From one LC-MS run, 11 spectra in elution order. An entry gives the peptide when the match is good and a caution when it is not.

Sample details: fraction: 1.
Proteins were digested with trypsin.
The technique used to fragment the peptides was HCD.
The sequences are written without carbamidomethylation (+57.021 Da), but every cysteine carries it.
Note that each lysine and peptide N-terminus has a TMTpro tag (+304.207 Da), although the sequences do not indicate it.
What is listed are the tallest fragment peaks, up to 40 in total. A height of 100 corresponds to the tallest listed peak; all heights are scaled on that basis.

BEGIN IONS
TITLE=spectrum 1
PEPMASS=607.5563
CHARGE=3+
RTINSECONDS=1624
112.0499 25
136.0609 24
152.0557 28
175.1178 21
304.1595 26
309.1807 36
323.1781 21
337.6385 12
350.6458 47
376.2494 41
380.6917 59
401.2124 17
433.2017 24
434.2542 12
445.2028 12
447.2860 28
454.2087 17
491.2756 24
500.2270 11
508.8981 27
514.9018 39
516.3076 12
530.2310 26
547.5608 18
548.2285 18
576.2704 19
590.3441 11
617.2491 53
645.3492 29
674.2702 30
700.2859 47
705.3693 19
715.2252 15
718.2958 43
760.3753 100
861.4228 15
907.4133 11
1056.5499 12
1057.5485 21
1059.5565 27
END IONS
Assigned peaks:
  175.1178 y1 +R
  304.1595 y2 +E
  433.2017 y3 +E
  548.2285 y4 +D
  715.2252 y5 +S[Phospho]
  376.2494 b1 +A
  447.2860 b2 +A
  617.2491 y5-H3PO4
  718.2958 y6-H3PO4
  516.3076 b3-H3PO4
  645.3492 b4-H3PO4
  760.3753 b5-H3PO4
  907.4133 b6-H3PO4
Best match: AAS[Phospho]EDM[Oxidation]TS[Phospho]DEER
Assignment confidence: confident
Mods: phosphorylation on S3, oxidation on M6 and phosphorylation on S8; Elemental formula: C58[13C]7H108N16[15N]2O36P2S; Neutral mass: 1819.647 Da

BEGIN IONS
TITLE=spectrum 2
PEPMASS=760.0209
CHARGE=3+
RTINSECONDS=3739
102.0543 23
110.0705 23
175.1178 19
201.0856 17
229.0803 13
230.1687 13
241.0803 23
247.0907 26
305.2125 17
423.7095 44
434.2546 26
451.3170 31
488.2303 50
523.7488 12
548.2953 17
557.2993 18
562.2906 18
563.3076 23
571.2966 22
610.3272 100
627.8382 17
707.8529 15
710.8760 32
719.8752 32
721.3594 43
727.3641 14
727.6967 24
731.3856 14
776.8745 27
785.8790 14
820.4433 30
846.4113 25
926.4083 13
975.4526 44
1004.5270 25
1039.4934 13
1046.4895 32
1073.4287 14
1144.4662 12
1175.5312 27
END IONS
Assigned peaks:
  175.1178 y1 +R
  610.3272 y6
  563.3076 b3 +NSG
  820.4433 b6 +LGS
  1004.5270 b8 +PS
  571.2966 b9^2 +H
  627.8382 b10^2 +L
  707.8529 b11^2 +C
  926.4083 y9-H3PO4
  1039.4934 y10-H3PO4
  562.2906 b9-H2O^2
  785.8790 b13-H3PO4^2
  727.3641 prec-H3PO4^3
  110.0705 Imm-H
  305.2125 cleaved tag
  727.6967 prec-H3PO4^3+i
Best match: NSGLGSPSHLCSS[Phospho]PPGPSR
Assignment confidence: probable
Runners-up: NSGLGSPSHLCS[Phospho]SPPGPSR, unlikely
The fragments leave the site open.
Mods: phosphorylation on S13; Elemental formula: C85[13C]7H150N27[15N]2O34PS; Neutral mass: 2277.041 Da

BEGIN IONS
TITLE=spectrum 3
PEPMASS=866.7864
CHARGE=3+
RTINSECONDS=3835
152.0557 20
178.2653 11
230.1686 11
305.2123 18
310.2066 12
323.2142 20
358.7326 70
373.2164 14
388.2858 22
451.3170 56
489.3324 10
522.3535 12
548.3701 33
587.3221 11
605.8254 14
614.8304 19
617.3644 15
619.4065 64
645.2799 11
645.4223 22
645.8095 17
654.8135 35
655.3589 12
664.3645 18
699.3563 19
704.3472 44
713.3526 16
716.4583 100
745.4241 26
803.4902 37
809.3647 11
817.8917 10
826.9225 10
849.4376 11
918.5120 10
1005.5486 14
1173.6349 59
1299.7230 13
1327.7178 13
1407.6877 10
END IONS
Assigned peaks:
  451.3170 y1 +K
  522.3535 y2 +A
  619.4065 y3 +P
  310.2066 y3^2
  716.4583 y4 +P
  358.7326 y4^2
  803.4902 y5 +S
  918.5120 y6 +D
  1005.5486 y7 +S
  1173.6349 y9 +PA
  587.3221 y9^2
  713.3526 b10^2
  617.3644 b3-H3PO4
  745.4241 b4-H3PO4
  373.2164 b4-H3PO4^2
  614.8304 b9-H3PO4^2
  654.8135 b9-H2O^2
  1327.7178 b10-H3PO4
  1407.6877 b10-H2O
  664.3645 b10-H3PO4^2
  704.3472 b10-H2O^2
  849.4376 b14-H3PO4^2
  305.2123 cleaved tag
Best match: RSS[Phospho]QPSPTTVPASDSPPAK
Assignment confidence: possible
Runners-up: RS[Phospho]SQPSPTTVPASDSPPAK, possible
The fragments leave the site open.
Neutral mass: 2597.337 Da

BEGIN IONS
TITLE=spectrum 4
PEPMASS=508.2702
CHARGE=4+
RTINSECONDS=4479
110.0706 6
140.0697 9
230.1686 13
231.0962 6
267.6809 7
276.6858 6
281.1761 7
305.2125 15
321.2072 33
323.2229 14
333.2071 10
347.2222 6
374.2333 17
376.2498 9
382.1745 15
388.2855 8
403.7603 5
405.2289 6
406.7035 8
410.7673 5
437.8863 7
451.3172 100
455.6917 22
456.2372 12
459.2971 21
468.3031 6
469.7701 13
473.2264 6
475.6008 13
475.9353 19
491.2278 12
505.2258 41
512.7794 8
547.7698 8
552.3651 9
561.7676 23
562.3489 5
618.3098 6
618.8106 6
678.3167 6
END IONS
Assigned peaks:
  451.3172 y1 +K
  552.3651 y2 +T
  276.6858 y2^2
  382.1745 b4^2
  455.6917 b5^2 +M[Oxidation]
  505.2258 b6^2 +V
  561.7676 b7^2 +I
  618.3098 b8^2 +L
  267.6809 y2-H2O^2
  406.7035 b5-H3PO4^2
  456.2372 b6-H3PO4^2
  512.7794 b7-H3PO4^2
  110.0706 Imm-H
  305.2125 cleaved tag
  618.8106 b8^2+i
Best match: S[Phospho]PGHM[Oxidation]VILDQTK
Assignment confidence: confident
Mods: phosphorylation on S1 and oxidation on M5; Elemental formula: C73[13C]14H147N18[15N]4O28PS; Neutral mass: 2029.052 Da

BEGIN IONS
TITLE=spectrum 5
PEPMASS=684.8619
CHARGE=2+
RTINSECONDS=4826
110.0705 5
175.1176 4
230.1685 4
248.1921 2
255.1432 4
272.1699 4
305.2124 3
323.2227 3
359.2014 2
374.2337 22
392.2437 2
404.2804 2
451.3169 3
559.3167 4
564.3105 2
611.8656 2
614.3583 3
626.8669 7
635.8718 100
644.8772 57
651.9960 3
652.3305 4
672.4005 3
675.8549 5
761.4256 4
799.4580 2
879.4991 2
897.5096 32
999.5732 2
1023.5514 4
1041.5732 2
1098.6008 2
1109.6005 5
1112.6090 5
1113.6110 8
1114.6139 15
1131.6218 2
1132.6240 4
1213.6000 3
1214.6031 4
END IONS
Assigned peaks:
  175.1176 y1 +R
  272.1699 y2 +P
  359.2014 y3 +S
  559.3167 y5 +SL
  672.4005 y6 +L
  897.5096 y8 +PQ
  255.1432 y2-NH3
  879.4991 y8-H2O
  799.4580 b5-H3PO4
  999.5732 b7-H3PO4
  635.8718 prec-H3PO4^2
  675.8549 prec-H2O^2
  305.2124 cleaved tag
Best match: S[Phospho]PQLSLSPR
Assignment confidence: probable
Mods: phosphorylation on S1; Elemental formula: C50[13C]7H99N14[15N]2O20P; Neutral mass: 1367.709 Da

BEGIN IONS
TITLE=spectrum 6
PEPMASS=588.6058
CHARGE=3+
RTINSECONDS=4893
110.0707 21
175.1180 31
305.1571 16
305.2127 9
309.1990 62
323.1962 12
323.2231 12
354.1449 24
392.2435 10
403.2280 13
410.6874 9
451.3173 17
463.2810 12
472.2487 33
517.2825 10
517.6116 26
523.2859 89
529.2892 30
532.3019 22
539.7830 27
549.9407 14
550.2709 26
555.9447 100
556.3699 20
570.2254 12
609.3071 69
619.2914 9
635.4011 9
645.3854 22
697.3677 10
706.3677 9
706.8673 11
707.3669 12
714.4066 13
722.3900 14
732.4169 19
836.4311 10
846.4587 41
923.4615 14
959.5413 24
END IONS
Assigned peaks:
  175.1180 y1 +R
  403.2280 y3 +LD
  570.2254 y4 +S[Phospho]
  354.1449 y5^2 +H
  410.6874 y6^2 +L
  392.2435 b1 +S
  463.2810 b2 +A
  472.2487 y4-H3PO4
  609.3071 y5-H3PO4
  305.1571 y5-H3PO4^2
  722.3900 y6-H3PO4
  836.4311 y7-H3PO4
  923.4615 y8-H3PO4
  532.3019 b3-H3PO4
  645.3854 b4-H3PO4
  732.4169 b5-H3PO4
  846.4587 b6-H3PO4
  959.5413 b7-H3PO4
  555.9447 prec-H3PO4^3
  110.0707 Imm-H
  305.2127 cleaved tag
Best match: SAS[Phospho]LSNLHS[Phospho]LDR
Assignment confidence: confident
Mods: phosphorylation on S3 and phosphorylation on S9; Elemental formula: C61[13C]7H117N19[15N]2O29P2; Neutral mass: 1762.796 Da

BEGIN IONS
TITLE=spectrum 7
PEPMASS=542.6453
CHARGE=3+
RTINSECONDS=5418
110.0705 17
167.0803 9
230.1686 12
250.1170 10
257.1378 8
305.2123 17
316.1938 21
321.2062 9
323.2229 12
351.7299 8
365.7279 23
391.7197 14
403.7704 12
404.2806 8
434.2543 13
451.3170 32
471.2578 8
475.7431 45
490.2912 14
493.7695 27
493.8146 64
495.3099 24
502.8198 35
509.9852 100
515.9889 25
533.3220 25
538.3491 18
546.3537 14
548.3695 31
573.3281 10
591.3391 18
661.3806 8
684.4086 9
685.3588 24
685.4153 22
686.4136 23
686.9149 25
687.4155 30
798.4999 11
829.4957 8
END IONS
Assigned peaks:
  451.3170 y1 +K
  538.3491 y2 +S
  685.4153 y3 +F
  798.4999 y4 +L
  471.2578 b5^2
  316.1938 b3-H3PO4^2
  365.7279 b4-H3PO4^2
  509.9852 prec-H3PO4^3
  305.2123 cleaved tag
Best match: RTS[Phospho]VLFSK
Assignment confidence: likely
Runners-up: RT[Phospho]SVLFSK, unlikely
The fragments leave the site open.
Neutral mass: 1624.914 Da

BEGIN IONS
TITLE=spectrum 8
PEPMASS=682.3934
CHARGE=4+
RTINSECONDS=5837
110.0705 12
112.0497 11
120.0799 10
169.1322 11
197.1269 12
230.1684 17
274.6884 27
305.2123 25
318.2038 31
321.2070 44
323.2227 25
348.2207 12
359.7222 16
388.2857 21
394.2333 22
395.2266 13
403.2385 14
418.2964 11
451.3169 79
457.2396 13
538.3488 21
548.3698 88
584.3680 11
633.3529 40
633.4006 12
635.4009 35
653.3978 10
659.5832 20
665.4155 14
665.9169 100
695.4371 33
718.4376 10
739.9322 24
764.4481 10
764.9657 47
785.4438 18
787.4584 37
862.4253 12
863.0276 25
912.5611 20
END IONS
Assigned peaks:
  451.3169 y1 +K
  538.3488 y2 +S
  635.4009 y3 +P
  318.2038 y3^2
  785.4438 b5
  665.9169 b7^2 +IK
  764.9657 b9^2 +PT
  863.0276 b11^2 +PV
  912.5611 b12^2 +V
  718.4376 y4-H3PO4
  359.7222 y4-H3PO4^2
  403.2385 y5-H3PO4^2
  169.1322 internal PV-CO
  197.1269 internal PV
  395.2266 internal PTPV
  305.2123 cleaved tag
Best match: PPTANIKPTPVVST[Phospho]PSK
Assignment confidence: probable
Mods: phosphorylation on T14; Elemental formula: C102[13C]21H208N23[15N]6O36P; Neutral mass: 2725.544 Da; Peptide ends: one end was not made by the enzyme

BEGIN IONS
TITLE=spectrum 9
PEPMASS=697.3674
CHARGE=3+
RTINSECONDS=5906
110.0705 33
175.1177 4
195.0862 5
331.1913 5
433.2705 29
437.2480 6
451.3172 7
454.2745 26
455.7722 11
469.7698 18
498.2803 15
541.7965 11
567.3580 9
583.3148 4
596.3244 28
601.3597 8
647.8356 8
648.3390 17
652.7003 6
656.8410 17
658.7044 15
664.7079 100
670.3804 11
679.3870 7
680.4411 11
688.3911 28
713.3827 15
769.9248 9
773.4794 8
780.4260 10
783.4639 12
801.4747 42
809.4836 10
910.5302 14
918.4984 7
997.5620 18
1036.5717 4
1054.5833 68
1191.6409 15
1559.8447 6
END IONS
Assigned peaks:
  175.1177 y1 +R
  433.2705 b1 +Q
  601.3597 b3 +PA
  688.3911 b4 +S
  801.4747 b5 +L
  469.7698 b6^2 +H
  498.2803 b7^2 +G
  541.7965 b8^2 +S
  656.8410 b10^2 +TE
  713.3827 b11^2 +L
  769.9248 b12^2 +L
  454.2745 y4-H3PO4
  567.3580 y5-H3PO4
  680.4411 y6-H3PO4
  809.4836 y7-H3PO4
  910.5302 y8-H3PO4
  455.7722 y8-H3PO4^2
  997.5620 y9-H3PO4
  1054.5833 y10-H3PO4
  1191.6409 y11-H3PO4
  596.3244 y11-H3PO4^2
  1559.8447 y15-H3PO4
  780.4260 y15-H3PO4^2
  670.3804 b4-H2O
  783.4639 b5-H2O
  583.3148 b9-H2O^2
  647.8356 b10-H2O^2
  773.4794 a5
  664.7079 prec-H3PO4^3
  195.0862 internal HG
  110.0705 Imm-H
Best match: QPASLHGSTELLPLS[Phospho]R
Assignment confidence: probable
Mods: phosphorylation on S15; Elemental formula: C82[13C]7H150N23[15N]2O30P; Neutral mass: 2089.080 Da

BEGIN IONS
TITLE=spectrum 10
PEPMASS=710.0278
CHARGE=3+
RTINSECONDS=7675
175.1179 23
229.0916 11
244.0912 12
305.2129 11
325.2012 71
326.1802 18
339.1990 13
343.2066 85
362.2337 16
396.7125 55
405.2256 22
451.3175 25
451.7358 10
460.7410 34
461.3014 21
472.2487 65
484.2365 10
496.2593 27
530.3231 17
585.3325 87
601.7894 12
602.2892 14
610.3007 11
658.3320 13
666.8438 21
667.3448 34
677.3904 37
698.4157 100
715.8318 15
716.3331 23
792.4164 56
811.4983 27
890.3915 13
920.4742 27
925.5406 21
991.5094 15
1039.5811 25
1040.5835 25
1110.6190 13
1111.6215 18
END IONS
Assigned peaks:
  175.1179 y1 +R
  343.2066 y3 +PA
  472.2487 y4 +E
  585.3325 y5 +I
  698.4157 y6 +L
  811.4983 y7 +L
  925.5406 y8 +N
  1039.5811 y9 +N
  1110.6190 y10 +A
  362.2337 b1 +G
  461.3014 b2 +V
  890.3915 b5 +S[Phospho]FD
  326.1802 y3-NH3
  530.3231 b3-H3PO4
  677.3904 b4-H3PO4
  792.4164 b5-H3PO4
  920.4742 b6-H3PO4
  991.5094 b7-H3PO4
  229.0916 internal NN
  244.0912 internal DQ
  305.2129 cleaved tag
  1040.5835 y9+i
  1111.6215 y10+i
Best match: GVS[Phospho]FDQANNLLIEPAR
Assignment confidence: confident
Mods: phosphorylation on S3; Elemental formula: C84[13C]7H148N23[15N]2O31P; Neutral mass: 2127.062 Da

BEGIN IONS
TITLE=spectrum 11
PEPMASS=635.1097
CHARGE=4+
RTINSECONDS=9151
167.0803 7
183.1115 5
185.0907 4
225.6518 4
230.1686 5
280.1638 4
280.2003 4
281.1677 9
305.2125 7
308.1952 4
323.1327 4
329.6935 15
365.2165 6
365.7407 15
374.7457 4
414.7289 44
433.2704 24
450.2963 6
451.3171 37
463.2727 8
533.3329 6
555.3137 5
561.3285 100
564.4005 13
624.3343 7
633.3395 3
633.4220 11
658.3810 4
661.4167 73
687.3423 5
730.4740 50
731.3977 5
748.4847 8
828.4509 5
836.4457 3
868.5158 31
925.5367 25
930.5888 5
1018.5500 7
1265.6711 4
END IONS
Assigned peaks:
  451.3171 y1 +K
  564.4005 y2 +L
  731.3977 y3 +S[Phospho]
  828.4509 y4 +P
  414.7289 y4^2
  433.2704 b1 +Q
  561.3285 b2 +Q
  658.3810 b3 +P
  868.5158 b5 +PL
  925.5367 b6 +G
  633.4220 y3-H3PO4
  730.4740 y4-H3PO4
  365.7407 y4-H3PO4^2
  930.5888 y6-H3PO4
  1265.6711 b10-H2O
  533.3329 a2
  167.0803 internal PS-H2O
  185.0907 internal PS
  308.1952 internal PPL
  365.2165 internal PPLG
  305.2125 cleaved tag
Best match: QQPPLGPSSSLLSLPS[Phospho]LK
Assignment confidence: confident
Mods: phosphorylation on S16; Elemental formula: C99[13C]14H192N23[15N]4O35P; Neutral mass: 2536.410 Da